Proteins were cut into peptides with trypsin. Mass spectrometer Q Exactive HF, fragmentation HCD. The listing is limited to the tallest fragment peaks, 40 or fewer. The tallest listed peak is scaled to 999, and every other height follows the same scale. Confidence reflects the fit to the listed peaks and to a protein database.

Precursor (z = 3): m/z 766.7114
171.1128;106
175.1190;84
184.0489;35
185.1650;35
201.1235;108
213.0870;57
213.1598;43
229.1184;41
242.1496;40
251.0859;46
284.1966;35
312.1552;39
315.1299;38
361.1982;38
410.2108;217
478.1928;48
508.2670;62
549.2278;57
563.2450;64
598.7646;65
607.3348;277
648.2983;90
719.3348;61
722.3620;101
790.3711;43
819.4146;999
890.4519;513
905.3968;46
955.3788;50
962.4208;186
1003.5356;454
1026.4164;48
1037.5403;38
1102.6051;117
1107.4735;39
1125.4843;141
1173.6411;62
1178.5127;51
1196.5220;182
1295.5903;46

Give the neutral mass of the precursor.
2297.112 Da. Working: subtract the proton mass 1.00728 from the m/z, then multiply by 3.

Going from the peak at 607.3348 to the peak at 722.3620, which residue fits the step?
The interval measures 115.0272 and matches aspartate (D), residue mass 115.0269.

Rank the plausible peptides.
AVADQYAADGYAVLAPDVFWR
Estimated probability: 0.99
Competing matches: none found

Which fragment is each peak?
819.41 -> y6, 890.45 -> y7, 1003.54 -> y8, 607.33 -> y4, 410.21 -> y6^2, 962.42 -> b10, 1196.52 -> b12, 1125.48 -> b11, 1102.61 -> y9, 171.11 -> b2, 722.36 -> y5, 648.30 -> b6, 175.12 -> y1, 508.27 -> y3, 1173.64 -> y10, 719.33 -> b7, 213.09 -> internal PD, 1178.51 -> b12-18, 478.19 -> internal ADQY, 905.40 -> b9, 1295.59 -> b13, 790.37 -> b8, 213.16 -> internal VL, 242.15 -> b3, 312.16 -> internal PDV, 1107.47 -> b11-18, 315.13 -> internal ADQ, 361.20 -> y2, 284.20 -> internal AVL, 185.17 -> internal VL-28